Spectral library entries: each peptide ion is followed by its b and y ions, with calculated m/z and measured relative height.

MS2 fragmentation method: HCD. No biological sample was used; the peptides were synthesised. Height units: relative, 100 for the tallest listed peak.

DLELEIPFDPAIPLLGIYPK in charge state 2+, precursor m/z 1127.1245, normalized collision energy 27
1540.877	100 "y14"
600.288	73 "b5"
1181.729	39 "y11"
358.161	31 "b3"
900.555	25 "y8"
471.245	21 "b4"
713.372	18 "b6"
770.942	7 "y14²⁺"
827.484	5 "y15²⁺"
229.118	5 "b2"
407.229	4 "y3"

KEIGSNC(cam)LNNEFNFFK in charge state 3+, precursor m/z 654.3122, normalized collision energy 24
702.361	100 "y5"
789.356	98 "b7"
1059.489	81 "y8"
945.446	62 "y7"
395.182	57 "b7²⁺"
294.181	46 "y2"
831.404	42 "y6"
630.288	39 "b11²⁺"
371.229	36 "b3"
147.113	36 "y1"
629.325	35 "b6"
902.440	32 "b8"
555.293	31 "y4"
441.250	22 "y3"
565.767	16 "b10²⁺"
1016.483	15 "b9"
508.745	14 "b9²⁺"
515.282	13 "b5"
530.248	12 "y8²⁺"
834.378	10 "b14²⁺"
315.166	10 "b6²⁺"
1172.573	10 "y9"
451.724	10 "b8²⁺"
852.396	8 "y14²⁺"
586.790	8 "y9²⁺"
473.227	6 "y7²⁺"
258.145	6 "b2"
666.806	5 "y10²⁺"
428.250	5 "b4"

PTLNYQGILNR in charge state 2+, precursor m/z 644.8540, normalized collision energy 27
199.108	100 "b2"
572.352	79 "y5"
700.410	75 "y6"
977.516	74 "y8"
175.119	66 "y1"
863.473	62 "y7"
1090.600	52 "y9"
589.298	43 "b5"
426.235	41 "b4"
402.246	38 "y3"
1191.648	34 "y10"
289.162	27 "y2"
312.192	27 "b3"
596.328	23 "y10²⁺"
489.262	16 "y8²⁺"
717.357	15 "b6"
432.240	10 "y7²⁺"
545.804	9 "y9²⁺"